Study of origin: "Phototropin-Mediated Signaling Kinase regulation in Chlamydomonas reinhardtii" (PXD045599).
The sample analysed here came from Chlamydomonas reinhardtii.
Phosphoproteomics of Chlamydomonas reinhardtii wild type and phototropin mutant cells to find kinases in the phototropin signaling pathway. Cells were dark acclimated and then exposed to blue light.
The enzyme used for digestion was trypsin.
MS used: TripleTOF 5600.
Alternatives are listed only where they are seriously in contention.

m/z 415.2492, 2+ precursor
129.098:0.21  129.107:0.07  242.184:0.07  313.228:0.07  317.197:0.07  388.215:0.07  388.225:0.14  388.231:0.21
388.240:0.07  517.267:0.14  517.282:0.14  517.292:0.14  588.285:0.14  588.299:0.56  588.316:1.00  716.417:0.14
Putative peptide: LKAEAAAR, probability 0.98
Calculated monoisotopic mass: 828.4818 Da
Error: +2.5 ppm
Share of listed intensity explained: 52%
Bond coverage: 5 of 7
Residues the ladder does not order: A6-R8
Ion assignments:
m/z 588.316: y(6)
m/z 388.231: y(4)
m/z 517.267: y(5)
m/z 716.417: y(7)
m/z 242.184: b(2)
m/z 313.228: b(3)
m/z 317.197: y(3)